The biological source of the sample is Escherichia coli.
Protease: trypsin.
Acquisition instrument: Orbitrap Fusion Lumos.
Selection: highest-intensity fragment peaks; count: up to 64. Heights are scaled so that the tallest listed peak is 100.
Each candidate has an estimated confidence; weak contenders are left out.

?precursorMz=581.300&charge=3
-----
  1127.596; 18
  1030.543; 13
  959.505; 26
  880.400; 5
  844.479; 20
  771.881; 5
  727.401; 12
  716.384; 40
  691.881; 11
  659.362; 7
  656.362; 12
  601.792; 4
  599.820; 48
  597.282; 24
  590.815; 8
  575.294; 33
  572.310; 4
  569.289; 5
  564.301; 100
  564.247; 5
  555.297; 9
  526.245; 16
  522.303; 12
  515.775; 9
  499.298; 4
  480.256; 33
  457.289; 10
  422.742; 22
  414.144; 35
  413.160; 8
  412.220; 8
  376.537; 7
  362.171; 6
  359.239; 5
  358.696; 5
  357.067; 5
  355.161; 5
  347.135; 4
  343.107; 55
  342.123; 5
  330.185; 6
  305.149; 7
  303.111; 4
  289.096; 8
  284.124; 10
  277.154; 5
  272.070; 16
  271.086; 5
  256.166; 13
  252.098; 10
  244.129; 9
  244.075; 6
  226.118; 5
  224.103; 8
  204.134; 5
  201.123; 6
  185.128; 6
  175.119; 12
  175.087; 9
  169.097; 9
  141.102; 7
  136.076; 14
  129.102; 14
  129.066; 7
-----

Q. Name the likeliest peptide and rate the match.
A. QC[Carbamidomethyl]AALAPADKGHYLAR (99%)

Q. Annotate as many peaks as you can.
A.
136.08: immonium Y
141.10: internal AP-CO
169.10: internal AP
175.12: y1
185.13: internal AL
244.13: internal DK
256.17: internal AAL
271.09: b2-H2O
272.07: b2-NH3
277.15: internal YL
284.12: internal PAD
289.10: b2
303.11: internal C[Carbamidomethyl]AA
330.19: y5++
342.12: b3-H2O
343.11: b3-NH3
355.16: internal APAD
358.70: y6++
359.24: y3
412.22: internal PADK
413.16: b4-H2O
414.14: b4-NH3
422.74: y7++
480.26: y8++
515.78: y9++
522.30: y4
526.25: b5-H2O
555.30: y10-H2O++
564.30: y10++
575.29: precursor-H2O+++
590.82: y11-H2O++
597.28: b6-H2O
599.82: y11++
601.79: b12-H2O++
656.36: y12++
659.36: y5
691.88: y13++
716.38: y6
727.40: y14++
844.48: y7
880.40: b9-H2O
959.51: y8
1030.54: y9
1127.60: y10

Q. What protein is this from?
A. Ferrichrome outer membrane transporter/phage receptor (fhuA, P06971), residues 361 to 376.